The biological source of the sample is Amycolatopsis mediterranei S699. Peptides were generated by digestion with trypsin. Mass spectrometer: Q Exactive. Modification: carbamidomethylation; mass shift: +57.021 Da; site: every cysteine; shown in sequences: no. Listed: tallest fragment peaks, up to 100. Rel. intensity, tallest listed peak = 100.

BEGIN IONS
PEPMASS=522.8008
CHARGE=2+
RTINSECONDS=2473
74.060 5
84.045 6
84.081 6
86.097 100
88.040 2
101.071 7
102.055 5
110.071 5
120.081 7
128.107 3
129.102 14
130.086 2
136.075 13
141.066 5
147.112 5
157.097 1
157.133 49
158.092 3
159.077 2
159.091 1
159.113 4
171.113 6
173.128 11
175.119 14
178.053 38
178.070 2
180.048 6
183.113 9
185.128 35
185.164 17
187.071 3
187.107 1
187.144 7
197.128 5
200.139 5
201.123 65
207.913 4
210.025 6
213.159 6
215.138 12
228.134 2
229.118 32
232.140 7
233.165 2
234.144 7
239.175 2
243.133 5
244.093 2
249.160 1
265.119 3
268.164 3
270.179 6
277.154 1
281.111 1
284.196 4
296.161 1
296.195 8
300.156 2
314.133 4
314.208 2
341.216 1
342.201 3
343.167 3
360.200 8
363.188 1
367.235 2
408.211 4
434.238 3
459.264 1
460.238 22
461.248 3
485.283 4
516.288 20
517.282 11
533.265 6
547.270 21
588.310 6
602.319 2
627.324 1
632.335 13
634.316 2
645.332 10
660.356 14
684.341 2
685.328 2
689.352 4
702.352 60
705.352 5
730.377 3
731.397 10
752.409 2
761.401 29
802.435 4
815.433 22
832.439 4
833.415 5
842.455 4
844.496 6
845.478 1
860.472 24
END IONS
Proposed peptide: AIVTLSPESK, 0.99
Modified residues: none
Taxon: Amycolatopsis mediterranei
Observed mass: 1043.587 Da
Peaks accounted for: 74.060 = imm T | 84.045 = imm E-H2O | 84.081 = imm K-NH3 | 86.097 = imm L/I | 102.055 = imm E | 129.102 = y1-H2O | 130.086 = y1-NH3 | 147.112 = y1 | 157.133 = a2 | 185.128 = b2 | 234.144 = y2 | 284.196 = b3 | 296.195 = int. IVT-H2O | 314.133 = int. SPE | 314.208 = int. IVT | 363.188 = y3 | 367.235 = b4-H2O | 460.238 = y4 | 547.270 = y5 | 660.356 = y6 | 761.401 = y7 | 842.455 = y8-H2O | 860.472 = y8